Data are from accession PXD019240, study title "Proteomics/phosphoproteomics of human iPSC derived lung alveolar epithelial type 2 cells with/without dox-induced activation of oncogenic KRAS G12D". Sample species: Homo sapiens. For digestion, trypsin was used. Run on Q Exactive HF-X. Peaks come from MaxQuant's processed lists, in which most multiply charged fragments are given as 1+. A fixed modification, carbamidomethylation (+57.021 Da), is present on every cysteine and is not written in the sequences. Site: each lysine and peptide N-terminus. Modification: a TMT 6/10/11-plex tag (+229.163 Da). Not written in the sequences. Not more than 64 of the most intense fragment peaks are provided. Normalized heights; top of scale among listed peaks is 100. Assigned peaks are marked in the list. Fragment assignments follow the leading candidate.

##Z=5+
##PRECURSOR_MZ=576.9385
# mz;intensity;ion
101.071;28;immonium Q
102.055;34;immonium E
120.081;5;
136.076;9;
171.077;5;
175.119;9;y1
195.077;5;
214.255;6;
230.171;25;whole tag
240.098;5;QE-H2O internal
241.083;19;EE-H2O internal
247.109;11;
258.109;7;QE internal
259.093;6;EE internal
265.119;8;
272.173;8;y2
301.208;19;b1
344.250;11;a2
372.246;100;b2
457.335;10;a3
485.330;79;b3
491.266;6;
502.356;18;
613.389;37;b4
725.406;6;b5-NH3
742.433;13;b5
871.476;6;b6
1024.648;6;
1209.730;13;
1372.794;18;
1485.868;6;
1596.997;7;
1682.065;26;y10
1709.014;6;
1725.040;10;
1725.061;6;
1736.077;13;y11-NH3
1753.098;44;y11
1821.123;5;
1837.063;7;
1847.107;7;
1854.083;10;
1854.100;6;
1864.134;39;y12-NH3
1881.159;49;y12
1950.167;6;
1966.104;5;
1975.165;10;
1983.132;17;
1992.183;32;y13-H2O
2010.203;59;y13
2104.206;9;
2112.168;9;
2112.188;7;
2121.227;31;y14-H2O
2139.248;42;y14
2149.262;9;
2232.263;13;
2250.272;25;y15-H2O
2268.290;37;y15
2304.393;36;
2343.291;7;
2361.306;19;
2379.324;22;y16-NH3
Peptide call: AALQEEEQASKQINPKRPR
ID confidence: secure, 99%
Modified residues: only the fixed ones
Monoisotopic mass: 2879.6550 Da
Explained intensity: 72%
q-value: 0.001
Neutral mass: 2879.656 Da
Order not shown by the fragments: S10-R17